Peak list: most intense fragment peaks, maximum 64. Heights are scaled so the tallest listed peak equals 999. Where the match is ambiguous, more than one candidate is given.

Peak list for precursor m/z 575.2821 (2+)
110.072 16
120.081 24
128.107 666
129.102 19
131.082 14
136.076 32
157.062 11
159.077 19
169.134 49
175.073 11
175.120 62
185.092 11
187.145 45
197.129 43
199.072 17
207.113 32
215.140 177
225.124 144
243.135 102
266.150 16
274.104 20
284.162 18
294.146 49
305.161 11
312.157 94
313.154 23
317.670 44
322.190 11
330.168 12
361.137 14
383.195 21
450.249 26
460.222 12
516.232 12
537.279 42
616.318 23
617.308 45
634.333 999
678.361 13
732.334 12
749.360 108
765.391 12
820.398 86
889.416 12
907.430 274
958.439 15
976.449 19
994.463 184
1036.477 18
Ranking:
1. (+42.01)-ISSADPSGAFR (prob. 0.85)
2. none of these (prob. 0.15)
Molecular formula: C49H76N14O18
Mass error: +3.0 ppm
Share of listed intensity explained: 89%
Bonds covered: 9 of 10
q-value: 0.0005
Stretches of unproven order: G8-A9
Assignments: 175.120 [y1 +R], 322.190 [y2 +F], 450.249 [y4 +GA], 537.279 [y5 +S], 634.333 [y6 +P], 317.670 [y6^2], 749.360 [y7 +D], 820.398 [y8 +A], 907.430 [y9 +S], 994.463 [y10 +S], 243.135 [b2 +(+42.01)-IS], 330.168 [b3 +S], 516.232 [b5 +AD], 305.161 [y2-17], 616.318 [y6-18], 617.308 [y6-17], 732.334 [y7-17], 889.416 [y9-18], 976.449 [y10-18], 225.124 [b2-18], 312.157 [b3-18], 383.195 [b4-18], 128.107 [a1], 215.140 [a2], 131.082 [SA-28 internal], 157.062 [SS-18 internal], 159.077 [SA internal], 175.073 [SS internal], 185.092 [PS internal], 274.104 [SAD internal], 313.154 [PSGA internal], 361.137 [SSAD internal], 460.222 [PSGAF internal], 120.081 [immonium F]

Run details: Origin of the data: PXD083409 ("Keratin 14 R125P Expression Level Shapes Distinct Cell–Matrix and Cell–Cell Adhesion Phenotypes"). The sample analysed here came from Homo sapiens. Sample details: material: integrin adhesion complexes from keratinocytes; time: 72 h culture; extract: DTBP-crosslinked integrin adhesion complex isolation, in-gel trypsin digestion. Proteins were cut into peptides with trypsin. Instrument | Q Exactive HF.